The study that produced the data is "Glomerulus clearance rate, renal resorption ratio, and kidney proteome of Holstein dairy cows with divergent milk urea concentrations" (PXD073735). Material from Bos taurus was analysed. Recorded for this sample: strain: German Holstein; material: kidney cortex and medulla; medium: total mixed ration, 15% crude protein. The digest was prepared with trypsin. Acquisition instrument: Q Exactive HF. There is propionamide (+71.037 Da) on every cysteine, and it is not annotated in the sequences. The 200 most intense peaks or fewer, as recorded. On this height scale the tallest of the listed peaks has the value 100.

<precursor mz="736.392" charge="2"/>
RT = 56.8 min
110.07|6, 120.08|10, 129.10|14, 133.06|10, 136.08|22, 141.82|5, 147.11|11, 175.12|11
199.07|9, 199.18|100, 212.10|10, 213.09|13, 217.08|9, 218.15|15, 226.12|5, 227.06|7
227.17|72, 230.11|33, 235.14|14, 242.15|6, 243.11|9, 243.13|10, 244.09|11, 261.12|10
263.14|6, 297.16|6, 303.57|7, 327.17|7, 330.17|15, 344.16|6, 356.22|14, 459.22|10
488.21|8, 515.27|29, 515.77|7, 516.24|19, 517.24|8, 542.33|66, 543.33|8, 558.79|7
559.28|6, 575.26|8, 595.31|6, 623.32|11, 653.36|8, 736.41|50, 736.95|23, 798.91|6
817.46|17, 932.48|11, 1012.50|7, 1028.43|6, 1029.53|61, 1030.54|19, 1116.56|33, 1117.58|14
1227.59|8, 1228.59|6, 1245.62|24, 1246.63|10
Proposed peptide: LLESPDFQPNIAK [very strong, 99%]
Elemental formula: C67H106N16O21
Matched intensity: 64%
Cleavages seen: 8 of 12
Protein: Serine/threonine-protein phosphatase 2A 56 kDa regulatory subunit (PPP2R5C, A0ABI0NVY9)
Protein positions: 199-211
Organism: Bos taurus
Observed mass: 1470.769 Da
Annotated peaks: y1 (147.11); y2 (218.15); y5 (542.33); y7 (817.46); y8 (932.48); y9 (1029.53); y9++ (515.27); y10 (1116.56); y10++ (558.79); y11 (1245.62); b2 (227.17); b3 (356.22); y1-H2O (129.10); y6-NH3 (653.36); y9-NH3 (1012.50); y11-H2O (1227.59); a2 (199.18); ES-H2O internal (199.07); PN internal (212.10); PD internal (213.09); ES internal (217.08); QP internal (226.12); LE internal (243.13); LES internal (330.17); PDFQ internal (488.21); imm. F (120.08); y9++ 13C (515.77); y5 13C (543.33); y9 13C (1030.54); y11-H2O 13C (1228.59)